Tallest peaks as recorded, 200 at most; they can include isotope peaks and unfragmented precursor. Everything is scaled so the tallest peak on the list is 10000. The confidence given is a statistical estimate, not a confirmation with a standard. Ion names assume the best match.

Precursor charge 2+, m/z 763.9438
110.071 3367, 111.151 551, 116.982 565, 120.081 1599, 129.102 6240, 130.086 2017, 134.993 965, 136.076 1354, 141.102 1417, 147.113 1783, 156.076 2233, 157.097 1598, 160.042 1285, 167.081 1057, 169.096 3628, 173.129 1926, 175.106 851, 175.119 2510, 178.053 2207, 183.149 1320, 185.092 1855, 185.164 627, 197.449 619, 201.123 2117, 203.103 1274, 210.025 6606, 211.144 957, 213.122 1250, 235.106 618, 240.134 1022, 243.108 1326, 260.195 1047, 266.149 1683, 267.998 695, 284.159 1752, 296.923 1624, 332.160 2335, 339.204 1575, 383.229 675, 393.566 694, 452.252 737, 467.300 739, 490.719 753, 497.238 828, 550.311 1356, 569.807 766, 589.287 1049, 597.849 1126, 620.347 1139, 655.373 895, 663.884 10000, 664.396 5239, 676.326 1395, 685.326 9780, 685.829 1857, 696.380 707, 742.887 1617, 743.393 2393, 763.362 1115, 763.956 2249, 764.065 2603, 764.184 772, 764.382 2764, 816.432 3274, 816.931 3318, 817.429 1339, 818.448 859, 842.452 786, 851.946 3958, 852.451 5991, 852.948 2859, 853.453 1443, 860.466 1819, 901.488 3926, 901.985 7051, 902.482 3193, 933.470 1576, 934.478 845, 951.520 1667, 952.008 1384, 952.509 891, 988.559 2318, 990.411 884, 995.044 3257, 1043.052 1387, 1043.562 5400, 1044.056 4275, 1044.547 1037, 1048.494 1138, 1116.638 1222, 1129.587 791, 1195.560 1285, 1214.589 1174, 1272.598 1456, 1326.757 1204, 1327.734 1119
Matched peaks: y(1)-H2O at 129.102 | y(1)-NH3 at 130.086 | y(1) at 147.113 | a(2) at 173.129 | b(2) at 201.123 | y(2) at 260.195 | y(9)-NH3++ at 550.311 | y(11)-NH3++ at 655.373 | y(11)++ at 663.884 | y(7)-H2O at 842.452 | y(7) at 860.466 | y(8) at 988.559 | y(9) at 1116.638 | y(11) at 1326.757
Best hit: VTPLQKELQETLK - almost certain, 99%
Modified residues: none; Formula: C68H119N17O22; Calculated mass: 1525.8716 Da; Bond coverage: 6 of 12; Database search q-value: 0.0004; Protein match: FAST kinase domain-containing protein 4 (TBRG4, Q969Z0); Location: 489-501; Protein's organism: Homo sapiens; Precursor neutral mass: 1525.873 Da; Stretches of unproven order: V1-T2, P3-L4, E7-T11

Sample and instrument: Species listed for the study: Homo sapiens and Mus musculus. The sample was digested using trypsin. Mass spectrometer: Q Exactive.